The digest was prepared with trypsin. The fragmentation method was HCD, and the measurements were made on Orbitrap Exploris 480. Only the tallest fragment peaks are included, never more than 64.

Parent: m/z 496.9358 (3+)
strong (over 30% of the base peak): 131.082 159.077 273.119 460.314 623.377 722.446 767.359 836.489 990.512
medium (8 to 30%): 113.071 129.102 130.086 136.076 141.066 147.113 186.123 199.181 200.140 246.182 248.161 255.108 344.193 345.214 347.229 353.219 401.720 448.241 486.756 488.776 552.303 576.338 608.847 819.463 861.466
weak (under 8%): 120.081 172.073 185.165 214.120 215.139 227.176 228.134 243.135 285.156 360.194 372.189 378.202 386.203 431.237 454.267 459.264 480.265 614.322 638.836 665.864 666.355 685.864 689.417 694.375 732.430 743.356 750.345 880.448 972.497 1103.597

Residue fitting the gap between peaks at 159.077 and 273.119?
The gap comes to 114.042. The residue that fits is asparagine (N), residue mass 114.043.

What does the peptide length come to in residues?
It contains 14 residues.

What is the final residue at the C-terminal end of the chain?
Lysine [K].

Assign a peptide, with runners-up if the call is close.
TGNLIEGDIKAETK - near certain

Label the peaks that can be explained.
y1 (147.11); y2 (248.16); y4 (448.24); y5 (576.34); y6 (689.42); y6^2 (345.21); y8 (861.47); y8^2 (431.24); y9 (990.51); y10 (1103.60); y10^2 (552.30); y11^2 (608.85); y12^2 (665.86); y13^2 (694.38); b2 (159.08); b3 (273.12); b4 (386.20); y1-H2O (129.10); y1-NH3 (130.09); y9-H2O (972.50); y9-H2O^2 (486.76); y13-NH3^2 (685.86); b2-H2O (141.07); b3-H2O (255.11); a2 (131.08); GNL internal (285.16)
Another precursor seems to contribute: GTNVYLTVK, charge 2, m/z 497.78; its peaks: y2 (246.18); y3 (347.23); b4 (372.19); y4 (460.31); y5 (623.38); y6 (722.45); y7 (836.49)